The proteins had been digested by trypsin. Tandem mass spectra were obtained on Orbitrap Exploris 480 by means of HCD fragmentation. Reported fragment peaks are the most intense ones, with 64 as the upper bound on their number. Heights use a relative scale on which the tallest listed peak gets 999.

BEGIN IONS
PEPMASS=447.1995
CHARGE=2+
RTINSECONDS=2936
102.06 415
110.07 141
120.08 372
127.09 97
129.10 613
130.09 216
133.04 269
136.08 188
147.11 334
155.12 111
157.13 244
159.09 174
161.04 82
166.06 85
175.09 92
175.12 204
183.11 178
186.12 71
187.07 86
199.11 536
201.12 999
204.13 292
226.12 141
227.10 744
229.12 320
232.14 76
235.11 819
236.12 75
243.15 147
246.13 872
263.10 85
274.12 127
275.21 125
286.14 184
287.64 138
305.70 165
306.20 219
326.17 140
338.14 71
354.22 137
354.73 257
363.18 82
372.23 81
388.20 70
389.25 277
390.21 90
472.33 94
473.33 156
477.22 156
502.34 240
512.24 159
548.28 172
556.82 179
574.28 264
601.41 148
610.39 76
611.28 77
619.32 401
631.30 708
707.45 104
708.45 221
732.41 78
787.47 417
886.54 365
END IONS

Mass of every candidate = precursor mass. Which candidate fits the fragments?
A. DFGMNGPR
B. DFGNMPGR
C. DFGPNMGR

C
Matched b and y ions per candidate: 5 for A, 6 for B and 8 for C.

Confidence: 0.99
Fragment matches: y1 at 175.12, y2 at 232.14, y3 at 363.18, y4 at 477.22, y5 at 574.28, y5++ at 287.64, y6 at 631.30, b2 at 263.10, a2 at 235.11, immonium F at 120.08
Another precursor seems to contribute: C[Carbamidomethyl]LATGWGK, charge 2, m/z 446.72; its peaks: y1 at 147.11, y2 at 204.13, b2 at 274.12, y3 at 390.21, y5 at 548.28, y6 at 619.32, y7 at 732.41